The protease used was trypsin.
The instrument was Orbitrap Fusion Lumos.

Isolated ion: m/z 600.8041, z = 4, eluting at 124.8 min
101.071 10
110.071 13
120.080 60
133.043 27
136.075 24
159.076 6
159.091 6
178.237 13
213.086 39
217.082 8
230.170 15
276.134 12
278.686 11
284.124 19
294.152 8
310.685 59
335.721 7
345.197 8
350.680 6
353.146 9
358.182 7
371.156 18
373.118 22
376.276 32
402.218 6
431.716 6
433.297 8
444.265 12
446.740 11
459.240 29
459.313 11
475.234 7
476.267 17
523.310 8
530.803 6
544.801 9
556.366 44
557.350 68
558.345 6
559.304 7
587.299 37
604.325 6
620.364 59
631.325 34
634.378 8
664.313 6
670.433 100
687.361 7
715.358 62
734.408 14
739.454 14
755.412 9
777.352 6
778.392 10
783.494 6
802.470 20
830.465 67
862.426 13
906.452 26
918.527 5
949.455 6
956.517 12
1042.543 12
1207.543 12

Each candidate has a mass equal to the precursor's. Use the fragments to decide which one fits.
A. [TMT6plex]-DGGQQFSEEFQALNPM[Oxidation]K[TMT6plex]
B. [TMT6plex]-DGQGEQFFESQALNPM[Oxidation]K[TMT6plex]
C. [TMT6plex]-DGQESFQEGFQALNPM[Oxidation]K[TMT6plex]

Selected: A, [TMT6plex]-DGGQQFSEEFQALNPM[Oxidation]K[TMT6plex].

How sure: very strong
Assigned peaks:
376.28 y1
523.31 y2
620.36 y3
310.69 y3++
734.41 y4
918.53 y6
345.20 b1
402.22 b2
459.24 b3
587.30 b4
715.36 b5
862.43 b6
949.46 b7
1207.54 b9
459.31 y2-CH4SO
556.37 y3-CH4SO
278.69 y3-CH4SO++
783.49 y5-CH4SO
830.47 y5-NH3
559.30 a4
687.36 a5
101.07 immonium Q
120.08 immonium F
230.17 intact tag